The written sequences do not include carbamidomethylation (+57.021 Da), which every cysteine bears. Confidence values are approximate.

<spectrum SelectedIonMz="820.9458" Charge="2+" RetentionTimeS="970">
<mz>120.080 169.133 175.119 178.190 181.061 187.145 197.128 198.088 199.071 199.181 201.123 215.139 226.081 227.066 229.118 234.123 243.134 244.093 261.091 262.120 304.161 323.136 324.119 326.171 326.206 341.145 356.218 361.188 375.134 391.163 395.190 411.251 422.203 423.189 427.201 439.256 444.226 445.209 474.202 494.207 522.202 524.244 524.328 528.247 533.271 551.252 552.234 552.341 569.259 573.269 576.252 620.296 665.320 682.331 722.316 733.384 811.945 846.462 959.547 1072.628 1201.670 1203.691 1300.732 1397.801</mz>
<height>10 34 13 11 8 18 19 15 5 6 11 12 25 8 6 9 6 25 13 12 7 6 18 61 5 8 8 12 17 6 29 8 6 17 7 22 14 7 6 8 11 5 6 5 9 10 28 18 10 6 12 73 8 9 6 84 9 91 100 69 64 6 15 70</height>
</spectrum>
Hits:
1. QDPVELLLLSTQER, 99%
Calculated mass: 1639.8781 Da
Mass error: -0.6 ppm
Intensity explained: 78%
Order taken from the database: Q1-D2, T11-Q12
Marked peaks:
959.547 → y8+
846.462 → y7+
733.384 → y6+
620.296 → y5+
1397.801 → y12+
1072.628 → y9+
1201.670 → y10+
326.171 → internal PVE
169.133 → internal PV-CO
552.234 → b5-NH3+
244.093 → b2+
226.081 → b2-H2O+
439.256 → internal PVEL
197.128 → internal PV
324.119 → b3-NH3+
552.341 → internal PVELL
423.189 → b4-NH3+
1300.732 → y11+
175.119 → y1+
215.139 → internal EL-CO
201.123 → internal LS
569.259 → b5+
551.252 → b5-H2O+
811.945 → parent-H2O++
682.331 → b6+
533.271 → y4+
227.066 → b2-NH3+
665.320 → b6-NH3+
341.145 → b3+
356.218 → internal ELL
304.161 → y2+
229.118 → internal VE
243.134 → internal EL
323.136 → b3-H2O+
422.203 → b4-H2O+

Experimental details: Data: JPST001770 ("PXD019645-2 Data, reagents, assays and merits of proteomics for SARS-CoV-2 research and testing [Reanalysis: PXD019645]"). Cleavage enzyme: trypsin. What were the spectra measured on? Orbitrap Fusion Lumos.